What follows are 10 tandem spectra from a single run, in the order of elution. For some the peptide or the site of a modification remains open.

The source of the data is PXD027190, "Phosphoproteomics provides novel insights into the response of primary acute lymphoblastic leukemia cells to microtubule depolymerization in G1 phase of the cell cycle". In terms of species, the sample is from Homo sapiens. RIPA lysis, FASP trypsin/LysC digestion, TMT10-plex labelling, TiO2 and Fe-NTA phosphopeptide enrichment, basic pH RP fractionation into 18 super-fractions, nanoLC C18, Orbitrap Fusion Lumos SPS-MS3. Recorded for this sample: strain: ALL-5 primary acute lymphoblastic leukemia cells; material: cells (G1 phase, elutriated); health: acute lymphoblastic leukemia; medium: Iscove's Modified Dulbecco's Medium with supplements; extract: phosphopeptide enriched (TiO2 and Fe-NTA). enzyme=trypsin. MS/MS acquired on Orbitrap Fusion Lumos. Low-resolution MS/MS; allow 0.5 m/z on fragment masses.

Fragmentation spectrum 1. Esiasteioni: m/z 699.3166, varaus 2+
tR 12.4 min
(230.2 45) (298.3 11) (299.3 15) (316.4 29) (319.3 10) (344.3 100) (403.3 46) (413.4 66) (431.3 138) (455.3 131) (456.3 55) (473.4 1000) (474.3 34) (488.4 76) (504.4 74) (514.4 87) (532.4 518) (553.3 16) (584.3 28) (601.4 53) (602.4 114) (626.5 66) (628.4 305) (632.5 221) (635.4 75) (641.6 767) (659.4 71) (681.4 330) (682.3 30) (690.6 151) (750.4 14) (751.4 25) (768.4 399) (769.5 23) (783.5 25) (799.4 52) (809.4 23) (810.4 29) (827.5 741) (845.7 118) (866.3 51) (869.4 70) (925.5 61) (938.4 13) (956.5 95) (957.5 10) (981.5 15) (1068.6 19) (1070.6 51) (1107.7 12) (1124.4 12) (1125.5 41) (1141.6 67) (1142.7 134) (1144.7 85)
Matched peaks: {"473.4": "y5", "827.5": "b6-H3PO4", "532.4": "b3", "768.4": "y8-H3PO4", "690.6": "precursor-H2O++", "431.3": "b2", "455.3": "y5-H2O", "602.4": "y6", "344.3": "b1", "956.5": "y10-H3PO4", "514.4": "b3-H2O", "504.4": "a3", "869.4": "y9-H3PO4", "413.4": "b2-H2O", "925.5": "b6", "601.4": "a4", "866.3": "y8", "403.3": "a2", "1125.5": "b10-H3PO4", "474.3": "y5 M+1", "316.4": "a1", "584.3": "y6-H2O", "751.4": "y7-H2O", "1068.6": "b9-H3PO4", "981.5": "b8-H3PO4", "957.5": "y10-H3PO4 M+1", "319.3": "y3"}
First choice: [TMT6plex]-NSTPS[Phospho]EPGSGR
Conf.: 98%
Measured neutral mass: 1396.619 Da
Order taken from the database: P4-S5, P7-G8, S9-R11

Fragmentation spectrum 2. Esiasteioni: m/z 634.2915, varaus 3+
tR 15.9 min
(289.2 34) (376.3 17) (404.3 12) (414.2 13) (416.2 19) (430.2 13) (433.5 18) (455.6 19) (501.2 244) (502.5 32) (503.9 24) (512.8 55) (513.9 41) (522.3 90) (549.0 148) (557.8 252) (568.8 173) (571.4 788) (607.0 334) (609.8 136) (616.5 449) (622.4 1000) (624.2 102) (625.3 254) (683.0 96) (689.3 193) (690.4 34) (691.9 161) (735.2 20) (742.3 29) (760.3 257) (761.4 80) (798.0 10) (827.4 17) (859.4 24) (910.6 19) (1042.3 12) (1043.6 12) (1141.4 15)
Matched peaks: {"571.4": "b9++", "616.5": "y12++", "607.0": "b10++", "760.3": "y7", "557.8": "b10-H3PO4++", "501.2": "y4", "689.3": "y6", "691.9": "b12-H2O++", "761.4": "y7 M+1", "512.8": "b8-H2O++", "690.4": "y6 M+1", "289.2": "y2", "742.3": "y7-H2O", "859.4": "y8", "827.4": "b6", "1043.6": "b9-H3PO4"}
First choice: [TMT6plex]-QS[Phospho]SGSATNVASTPDNR
Conf.: 40%
Other possibilities: [TMT6plex]-QSS[Phospho]GSATNVASTPDNR 35%; [TMT6plex]-QSSGS[Phospho]ATNVASTPDNR 25%
Positional isomers that this scan does not fully resolve.
Measured neutral mass: 1899.853 Da

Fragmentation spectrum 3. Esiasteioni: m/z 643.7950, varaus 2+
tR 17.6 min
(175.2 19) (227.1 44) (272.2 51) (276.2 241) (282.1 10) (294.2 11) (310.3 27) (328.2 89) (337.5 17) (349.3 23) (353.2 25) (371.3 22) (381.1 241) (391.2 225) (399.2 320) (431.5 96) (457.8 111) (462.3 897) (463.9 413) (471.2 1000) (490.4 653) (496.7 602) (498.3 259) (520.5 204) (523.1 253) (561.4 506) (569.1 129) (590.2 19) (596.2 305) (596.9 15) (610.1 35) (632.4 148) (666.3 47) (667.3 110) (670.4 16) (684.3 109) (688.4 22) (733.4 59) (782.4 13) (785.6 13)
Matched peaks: {"471.2": "b2", "391.2": "y3", "520.5": "y4"}
First choice: [TMT6plex]-QIES[Phospho]ESER
Conf.: 95%
Measured neutral mass: 1285.575 Da
Order taken from the database: Q1-I2, E3-S4, S6-R8

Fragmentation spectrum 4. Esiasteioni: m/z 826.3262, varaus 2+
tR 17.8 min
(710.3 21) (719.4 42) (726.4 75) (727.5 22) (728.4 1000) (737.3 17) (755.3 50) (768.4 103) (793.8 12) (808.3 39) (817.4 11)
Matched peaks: no ion series assigned
First choice: [TMT6plex]-TS[Phospho]QS[Phospho]EEEEAPR
Conf.: 40%
Other possibilities: [TMT6plex]-T[Phospho]SQS[Phospho]EEEEAPR 10%; [TMT6plex]-T[Phospho]S[Phospho]QSEEEEAPR 10%
Positional isomers that this scan does not fully resolve.
Measured neutral mass: 1650.638 Da

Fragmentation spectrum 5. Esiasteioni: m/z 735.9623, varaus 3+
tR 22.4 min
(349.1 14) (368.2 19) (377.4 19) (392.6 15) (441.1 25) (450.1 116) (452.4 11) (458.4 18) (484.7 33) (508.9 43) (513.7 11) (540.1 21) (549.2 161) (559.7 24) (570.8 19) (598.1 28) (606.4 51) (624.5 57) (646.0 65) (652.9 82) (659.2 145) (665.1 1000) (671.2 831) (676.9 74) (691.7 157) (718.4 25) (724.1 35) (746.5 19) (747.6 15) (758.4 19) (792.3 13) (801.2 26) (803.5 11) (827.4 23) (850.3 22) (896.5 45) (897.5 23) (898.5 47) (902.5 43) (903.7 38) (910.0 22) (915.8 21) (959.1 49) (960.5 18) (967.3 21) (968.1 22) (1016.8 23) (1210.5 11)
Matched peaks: {"549.2": "b8-H2O++ or b8-NH3++", "450.1": "b6++", "959.1": "b14++", "898.5": "b6", "801.2": "b12-H3PO4++", "827.4": "y7-H3PO4", "910.0": "b14-H3PO4++", "1210.5": "y10-H3PO4"}
First choice: [TMT6plex]-DLTHSDSES[Phospho]S[Phospho]LHMSDR
Conf.: 45%
Other possibilities: [TMT6plex]-DLTHSDS[Phospho]ESS[Phospho]LHMSDR 30%; [TMT6plex]-DLTHSDS[Phospho]ES[Phospho]SLHMSDR 10%
Positional isomers that this scan does not fully resolve.
Measured neutral mass: 2204.865 Da

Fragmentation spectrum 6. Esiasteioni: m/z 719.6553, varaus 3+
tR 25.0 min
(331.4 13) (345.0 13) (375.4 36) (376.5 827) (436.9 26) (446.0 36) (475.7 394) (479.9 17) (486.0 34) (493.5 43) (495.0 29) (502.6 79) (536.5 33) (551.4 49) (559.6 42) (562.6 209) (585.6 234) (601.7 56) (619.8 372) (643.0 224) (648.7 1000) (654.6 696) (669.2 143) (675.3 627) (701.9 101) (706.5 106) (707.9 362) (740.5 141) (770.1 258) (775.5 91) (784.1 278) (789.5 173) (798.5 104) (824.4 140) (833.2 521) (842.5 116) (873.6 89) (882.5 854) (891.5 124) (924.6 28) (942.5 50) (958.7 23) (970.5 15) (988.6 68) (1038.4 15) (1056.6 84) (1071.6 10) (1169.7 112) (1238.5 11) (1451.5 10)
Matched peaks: {"882.5": "b15-H2O++", "376.5": "y1", "833.2": "b14-H2O++", "475.7": "y2", "619.8": "y4", "770.1": "b12++", "585.6": "b9++", "643.0": "y10-H2O++", "562.6": "y3", "789.5": "b13-H2O++", "669.2": "b10++", "891.5": "b15++", "1169.7": "b9", "706.5": "y5", "798.5": "b5 or b13++", "1056.6": "b8", "988.6": "y7", "601.7": "y4-H2O", "942.5": "b7", "551.4": "y8++", "559.6": "y9-H3PO4++", "446.0": "y7-H3PO4++", "536.5": "b9-H3PO4++", "495.0": "y7++", "924.6": "b7-H2O", "958.7": "b8-H3PO4", "331.4": "b1"}
First choice: [TMT6plex]-TGNES[Phospho]GSNLS[Phospho]DSGSVK[TMT6plex]
Conf.: 55%
Other possibilities: [TMT6plex]-TGNESGS[Phospho]NLS[Phospho]DSGSVK[TMT6plex] 35%
Positional isomers that this scan does not fully resolve.
Measured neutral mass: 2155.944 Da

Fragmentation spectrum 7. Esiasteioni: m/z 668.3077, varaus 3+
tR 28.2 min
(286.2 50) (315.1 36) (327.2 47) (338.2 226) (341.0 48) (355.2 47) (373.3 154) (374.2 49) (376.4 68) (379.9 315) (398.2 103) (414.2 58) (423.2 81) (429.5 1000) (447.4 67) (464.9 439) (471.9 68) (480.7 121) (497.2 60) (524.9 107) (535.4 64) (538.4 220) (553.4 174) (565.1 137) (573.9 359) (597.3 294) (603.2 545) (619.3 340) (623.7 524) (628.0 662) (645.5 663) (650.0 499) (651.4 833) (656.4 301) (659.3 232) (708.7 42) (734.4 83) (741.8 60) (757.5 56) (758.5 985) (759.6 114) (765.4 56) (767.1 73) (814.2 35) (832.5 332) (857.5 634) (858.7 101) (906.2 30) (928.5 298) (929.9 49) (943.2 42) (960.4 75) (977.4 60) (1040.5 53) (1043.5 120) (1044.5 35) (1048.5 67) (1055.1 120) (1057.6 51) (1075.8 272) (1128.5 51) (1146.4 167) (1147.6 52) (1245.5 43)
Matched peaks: {"429.5": "b6++", "758.5": "b5", "651.4": "y5", "645.5": "b4", "628.0": "b10-H3PO4++", "857.5": "b6", "623.7": "y10++", "464.9": "b7++", "573.9": "y9++", "832.5": "y6", "379.9": "b5++", "928.5": "b7", "538.4": "y8++", "553.4": "y5-H3PO4", "1146.4": "y9", "373.3": "y3", "480.7": "y7++", "1043.5": "b8", "759.6": "b5 M+1", "524.9": "y9-H3PO4++", "734.4": "y6-H3PO4", "960.4": "y7", "767.1": "b12-H3PO4++", "471.9": "y7-H2O++", "1048.5": "y9-H3PO4", "977.4": "y8-H3PO4", "1128.5": "y9-H2O", "374.2": "y3 M+1", "355.2": "y3-H2O", "1245.5": "y10", "814.2": "y6-H2O", "1044.5": "b8 M+1"}
First choice: [TMT6plex]-NDSVIVADQT[Phospho]PT[Phospho]PTR
Conf.: 95%
Measured neutral mass: 2001.901 Da
Order taken from the database: N1-V4, P11-T12, P13-R15

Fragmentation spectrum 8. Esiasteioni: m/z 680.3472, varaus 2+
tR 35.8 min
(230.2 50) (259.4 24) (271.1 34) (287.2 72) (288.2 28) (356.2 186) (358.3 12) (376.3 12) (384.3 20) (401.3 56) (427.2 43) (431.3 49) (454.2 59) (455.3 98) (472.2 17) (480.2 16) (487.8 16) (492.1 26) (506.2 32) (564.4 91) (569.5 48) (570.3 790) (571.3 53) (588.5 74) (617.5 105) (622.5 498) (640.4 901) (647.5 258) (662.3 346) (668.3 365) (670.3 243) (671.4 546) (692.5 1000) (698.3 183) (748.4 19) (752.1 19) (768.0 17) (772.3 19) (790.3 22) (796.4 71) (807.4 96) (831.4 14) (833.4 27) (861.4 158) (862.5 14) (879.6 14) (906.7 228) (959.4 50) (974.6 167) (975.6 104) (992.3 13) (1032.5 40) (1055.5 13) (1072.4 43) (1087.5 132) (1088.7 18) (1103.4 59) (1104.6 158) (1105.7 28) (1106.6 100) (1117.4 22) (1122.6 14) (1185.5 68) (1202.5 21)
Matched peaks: {"692.5": "y5", "640.4": "a4", "570.3": "b4-H3PO4", "671.4": "precursor-H2O++", "668.3": "b4", "906.7": "y7", "356.2": "b2-H3PO4", "698.3": "b5-H3PO4", "974.6": "b7-H3PO4", "861.4": "b6-H3PO4", "455.3": "b3-H3PO4", "807.4": "y6", "564.4": "y4", "287.2": "b1", "796.4": "b5", "1185.5": "b8", "454.2": "b2", "401.3": "y3", "571.3": "b4-H3PO4 M+1", "959.4": "b6", "1072.4": "b7", "259.4": "a1", "384.3": "y3-NH3", "862.5": "b6-H3PO4 M+1"}
First choice: [TMT6plex]-GS[Phospho]VDQYLLR
Conf.: 99%
Measured neutral mass: 1358.680 Da
Order taken from the database: none

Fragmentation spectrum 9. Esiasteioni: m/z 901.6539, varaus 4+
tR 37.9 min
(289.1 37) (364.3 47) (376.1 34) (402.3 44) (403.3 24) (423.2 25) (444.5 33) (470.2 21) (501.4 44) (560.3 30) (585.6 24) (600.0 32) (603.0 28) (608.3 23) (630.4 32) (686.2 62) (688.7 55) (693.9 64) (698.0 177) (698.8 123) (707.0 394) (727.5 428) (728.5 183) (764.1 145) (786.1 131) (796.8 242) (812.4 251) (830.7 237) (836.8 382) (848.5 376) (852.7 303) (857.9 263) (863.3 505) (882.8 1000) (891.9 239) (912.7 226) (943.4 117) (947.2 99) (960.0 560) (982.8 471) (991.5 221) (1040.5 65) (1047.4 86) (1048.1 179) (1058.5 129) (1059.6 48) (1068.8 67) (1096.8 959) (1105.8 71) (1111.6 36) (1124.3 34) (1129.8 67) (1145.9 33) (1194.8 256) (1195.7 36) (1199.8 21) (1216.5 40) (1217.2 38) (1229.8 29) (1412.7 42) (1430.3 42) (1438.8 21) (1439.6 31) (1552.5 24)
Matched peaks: {"1096.8": "b18++", "863.3": "b14-H3PO4++", "727.5": "y6", "707.0": "y13++", "1194.8": "b20++", "812.4": "b12++ or y15++", "912.7": "b14++", "991.5": "b16++ or y19++", "728.5": "y6 M+1", "1058.5": "y9", "943.4": "y8", "1047.4": "b18-H3PO4++", "1059.6": "y9 M+1", "364.3": "y6++", "402.3": "y3", "1430.3": "b25-H2O++", "1412.7": "y13", "1216.5": "y11", "1217.2": "y22++", "289.1": "y2", "1111.6": "y10-H2O", "1145.9": "b20-H3PO4++"}
First choice: [TMT6plex]-VDGETAS[Phospho]DSES[Phospho]RAESAPLPVSADDTPEVLNR
Conf.: 20%
Other possibilities: [TMT6plex]-VDGETAS[Phospho]DS[Phospho]ESRAESAPLPVSADDTPEVLNR 10%; [TMT6plex]-VDGETAS[Phospho]DSESRAES[Phospho]APLPVSADDTPEVLNR 10%; [TMT6plex]-VDGETASDS[Phospho]ES[Phospho]RAESAPLPVSADDTPEVLNR 10%
Positional isomers that this scan does not fully resolve.
Measured neutral mass: 3602.586 Da

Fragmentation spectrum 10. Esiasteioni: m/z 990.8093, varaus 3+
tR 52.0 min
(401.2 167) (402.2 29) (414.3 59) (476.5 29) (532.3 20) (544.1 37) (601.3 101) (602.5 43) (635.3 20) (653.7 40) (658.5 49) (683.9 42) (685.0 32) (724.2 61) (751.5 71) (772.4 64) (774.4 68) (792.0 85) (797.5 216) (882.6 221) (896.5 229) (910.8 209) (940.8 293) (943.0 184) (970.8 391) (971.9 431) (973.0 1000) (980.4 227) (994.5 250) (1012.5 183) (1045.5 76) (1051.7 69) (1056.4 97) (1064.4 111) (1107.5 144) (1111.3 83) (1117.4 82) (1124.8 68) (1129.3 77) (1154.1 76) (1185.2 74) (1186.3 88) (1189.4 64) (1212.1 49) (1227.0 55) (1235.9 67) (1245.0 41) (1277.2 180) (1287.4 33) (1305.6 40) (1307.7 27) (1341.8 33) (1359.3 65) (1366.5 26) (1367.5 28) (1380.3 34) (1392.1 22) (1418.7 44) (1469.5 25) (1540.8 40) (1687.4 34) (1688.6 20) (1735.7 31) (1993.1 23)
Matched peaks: {"994.5": "b7-H2O", "980.4": "y18++", "882.6": "y17-H3PO4++", "797.5": "y7", "1012.5": "b7", "401.2": "y3", "601.3": "y5", "1418.7": "b11", "602.5": "y5 M+1", "683.9": "y12++", "1305.6": "b10", "1735.7": "b14", "476.5": "y9-H3PO4++", "402.2": "y3 M+1", "1366.5": "y12", "1993.1": "b17", "635.3": "y12-H3PO4++"}
First choice: [TMT6plex]-TNS[Phospho]AEVTPPVLSVMGEAT[Phospho]PVSIEPR
Conf.: 45%
Other possibilities: [TMT6plex]-TNSAEVT[Phospho]PPVLSVMGEAT[Phospho]PVSIEPR 40%; [TMT6plex]-T[Phospho]NSAEVTPPVLSVMGEAT[Phospho]PVSIEPR 10%
Positional isomers that this scan does not fully resolve.
Measured neutral mass: 2969.406 Da